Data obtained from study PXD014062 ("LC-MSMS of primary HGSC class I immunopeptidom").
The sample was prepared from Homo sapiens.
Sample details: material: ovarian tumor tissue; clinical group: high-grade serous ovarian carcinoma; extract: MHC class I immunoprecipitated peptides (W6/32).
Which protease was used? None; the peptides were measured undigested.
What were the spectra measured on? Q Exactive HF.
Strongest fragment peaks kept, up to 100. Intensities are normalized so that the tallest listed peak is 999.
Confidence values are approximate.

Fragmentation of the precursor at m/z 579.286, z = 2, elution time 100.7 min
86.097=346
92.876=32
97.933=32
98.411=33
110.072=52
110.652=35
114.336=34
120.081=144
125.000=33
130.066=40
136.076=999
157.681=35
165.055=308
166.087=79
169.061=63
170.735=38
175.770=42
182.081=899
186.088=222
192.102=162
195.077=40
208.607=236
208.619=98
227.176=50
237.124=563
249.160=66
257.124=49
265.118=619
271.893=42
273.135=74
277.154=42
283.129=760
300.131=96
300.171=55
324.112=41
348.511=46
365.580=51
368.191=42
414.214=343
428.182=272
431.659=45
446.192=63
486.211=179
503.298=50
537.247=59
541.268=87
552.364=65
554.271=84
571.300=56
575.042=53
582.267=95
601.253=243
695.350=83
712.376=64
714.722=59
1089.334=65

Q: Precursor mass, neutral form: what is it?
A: It is 1156.557 Da, since (m/z − 1.00728) × 2 gives that value.

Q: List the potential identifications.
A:
  GQNWLIYTY (confident, 99%)

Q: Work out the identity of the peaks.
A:
mz,ion
136.076,imm Y
182.081,y_1
283.129,y_2
265.118,y_2-H2O
86.097,imm L/I
414.214,int. NWL
428.182,y_3-H2O
186.088,b_2
486.211,b_4
300.131,b_3
582.267,b_5-NH3
541.268,y_4-H2O
695.350,b_6-NH3
249.160,int. IY-CO
712.376,b_6
169.061,b_2-NH3
446.192,y_3
300.171,int. WL
227.176,int. LI
277.154,int. IY

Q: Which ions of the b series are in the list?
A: b2, b3, b4 and b6.

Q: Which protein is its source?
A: Kinesin-like protein KIF20A (KIF20A, O95235), residues 151 to 159.

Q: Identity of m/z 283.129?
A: The signal at m/z 283.129 corresponds to y_2, namely the last 2 residues (TY), charge 1+.